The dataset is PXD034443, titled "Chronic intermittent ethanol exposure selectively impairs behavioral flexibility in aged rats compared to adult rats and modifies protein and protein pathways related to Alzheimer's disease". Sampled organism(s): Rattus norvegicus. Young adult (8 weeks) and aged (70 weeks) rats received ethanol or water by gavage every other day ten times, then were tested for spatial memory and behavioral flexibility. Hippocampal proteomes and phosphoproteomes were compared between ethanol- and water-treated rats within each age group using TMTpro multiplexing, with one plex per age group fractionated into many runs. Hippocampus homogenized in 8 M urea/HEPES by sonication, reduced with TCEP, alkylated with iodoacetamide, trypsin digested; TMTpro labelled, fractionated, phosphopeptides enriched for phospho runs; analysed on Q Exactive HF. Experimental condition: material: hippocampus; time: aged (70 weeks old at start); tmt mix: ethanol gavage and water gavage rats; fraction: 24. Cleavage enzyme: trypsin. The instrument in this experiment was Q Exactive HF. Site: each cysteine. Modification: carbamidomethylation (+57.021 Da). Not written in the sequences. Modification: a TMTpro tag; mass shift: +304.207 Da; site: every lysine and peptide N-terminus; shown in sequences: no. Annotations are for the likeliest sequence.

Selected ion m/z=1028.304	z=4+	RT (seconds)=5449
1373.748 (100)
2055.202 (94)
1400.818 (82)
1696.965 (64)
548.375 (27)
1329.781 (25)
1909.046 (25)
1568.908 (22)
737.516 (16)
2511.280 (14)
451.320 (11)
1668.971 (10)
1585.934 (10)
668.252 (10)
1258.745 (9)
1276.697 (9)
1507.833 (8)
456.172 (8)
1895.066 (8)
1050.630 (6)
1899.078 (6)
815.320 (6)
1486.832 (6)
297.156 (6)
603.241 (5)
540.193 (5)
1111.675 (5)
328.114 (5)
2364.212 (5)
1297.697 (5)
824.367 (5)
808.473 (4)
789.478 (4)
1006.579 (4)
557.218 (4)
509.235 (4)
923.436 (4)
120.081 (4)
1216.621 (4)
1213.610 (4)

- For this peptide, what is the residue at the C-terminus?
  Lysine [K].

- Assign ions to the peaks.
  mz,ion
451.320,y1
808.473,y4
1276.697,y8
1373.748,y9
1486.832,y10
737.516,b1
1111.675,b5
1258.745,b6
1329.781,b7
1400.818,b8
1568.908,b10
1696.965,b11
1909.046,b13
2364.212,b17
2511.280,b18
1668.971,a11
297.156,int(PAQ)
328.114,int(DPD)
456.172,int(PDDQ)
509.235,int(PAQPD)
540.193,int(PDPDD)
603.241,int(PDDQF)
668.252,int(PDPDDQ)
120.081,immonium F

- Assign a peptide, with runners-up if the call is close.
  KPGGYFAAPAQPDPDDQFIIPPELEEEVK (near certain)